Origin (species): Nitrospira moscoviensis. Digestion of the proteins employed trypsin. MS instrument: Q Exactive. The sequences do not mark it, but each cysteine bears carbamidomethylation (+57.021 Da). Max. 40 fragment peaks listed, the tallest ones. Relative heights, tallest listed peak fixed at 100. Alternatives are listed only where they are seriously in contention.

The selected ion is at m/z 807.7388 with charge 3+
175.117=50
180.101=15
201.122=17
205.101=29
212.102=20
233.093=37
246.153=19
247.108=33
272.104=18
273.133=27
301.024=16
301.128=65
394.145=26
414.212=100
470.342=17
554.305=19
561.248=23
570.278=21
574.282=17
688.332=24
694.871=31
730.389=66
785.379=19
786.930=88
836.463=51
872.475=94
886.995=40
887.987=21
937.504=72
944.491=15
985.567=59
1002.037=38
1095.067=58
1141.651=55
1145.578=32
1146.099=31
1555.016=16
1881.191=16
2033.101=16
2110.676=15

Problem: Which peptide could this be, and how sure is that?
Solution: MTGEETTVLAGLLEEHRPQPGR
Estimated confidence: very high, 99%
Competing matches: none close

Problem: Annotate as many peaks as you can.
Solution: 175.117 = y1; 554.305 = y5; 694.871 = y12^2; 730.389 = y13^2; 786.930 = y14^2; 836.463 = y15^2; 886.995 = y16^2; 937.504 = y17^2; 1002.037 = y18^2; 1095.067 = y20^2; 1145.578 = y21^2; 233.093 = b2; 272.104 = b3-H2O; 205.101 = a2; 201.122 = internal TV

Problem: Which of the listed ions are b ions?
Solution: b2.